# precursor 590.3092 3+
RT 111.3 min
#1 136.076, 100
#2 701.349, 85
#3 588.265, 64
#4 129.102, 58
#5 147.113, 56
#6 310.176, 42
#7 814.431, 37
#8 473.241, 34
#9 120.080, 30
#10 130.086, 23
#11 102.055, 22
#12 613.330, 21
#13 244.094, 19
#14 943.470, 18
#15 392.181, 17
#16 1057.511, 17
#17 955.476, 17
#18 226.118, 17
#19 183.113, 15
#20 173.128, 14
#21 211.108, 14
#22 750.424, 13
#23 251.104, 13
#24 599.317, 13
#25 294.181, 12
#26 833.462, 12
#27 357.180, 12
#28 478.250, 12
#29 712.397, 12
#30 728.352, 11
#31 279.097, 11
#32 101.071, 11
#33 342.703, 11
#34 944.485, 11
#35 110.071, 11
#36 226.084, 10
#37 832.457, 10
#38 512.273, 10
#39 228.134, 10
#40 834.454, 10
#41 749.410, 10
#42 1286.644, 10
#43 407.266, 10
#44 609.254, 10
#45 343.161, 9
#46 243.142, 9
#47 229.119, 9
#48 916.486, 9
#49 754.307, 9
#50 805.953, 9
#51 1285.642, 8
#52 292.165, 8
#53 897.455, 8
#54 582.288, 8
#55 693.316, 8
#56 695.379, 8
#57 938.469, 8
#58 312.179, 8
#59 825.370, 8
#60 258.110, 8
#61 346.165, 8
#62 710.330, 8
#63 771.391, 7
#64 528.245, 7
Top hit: LNKQEVNELIDYYK [99%]
Modifications: none; Formula: C80H125N19O26; Mass error: +0.8 ppm; Bonds covered: 11 of 13; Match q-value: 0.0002; Species: Saccharomyces cerevisiae
What each peak is:
136.076,immonium Y
701.349,y5
588.265,y4
129.102,y1-H2O
147.113,y1
310.176,y2
814.431,y6
473.241,y3
130.086,y1-NH3
102.055,immonium E
613.330,b5
244.094,internal NE
943.470,y7
392.181,internal IDY
1057.511,y8
955.476,b8
211.108,b2-NH3
251.104,internal DY-CO
478.250,b8^2
712.397,b6
279.097,internal DY
101.071,immonium Q
226.084,internal NE-H2O
228.134,b2
1286.644,y10 13C
343.161,internal EVN
229.119,internal EV
1285.642,y10
292.165,y2-H2O
695.379,b6-NH3
938.469,b8-NH3
258.110,internal QE
771.391,y12^2

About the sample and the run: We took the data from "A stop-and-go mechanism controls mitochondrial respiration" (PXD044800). Source organism: Saccharomyces cerevisiae. Sample details: material: mitochondria. Proteolysis was carried out with trypsin. Instrument = Orbitrap Exploris 480.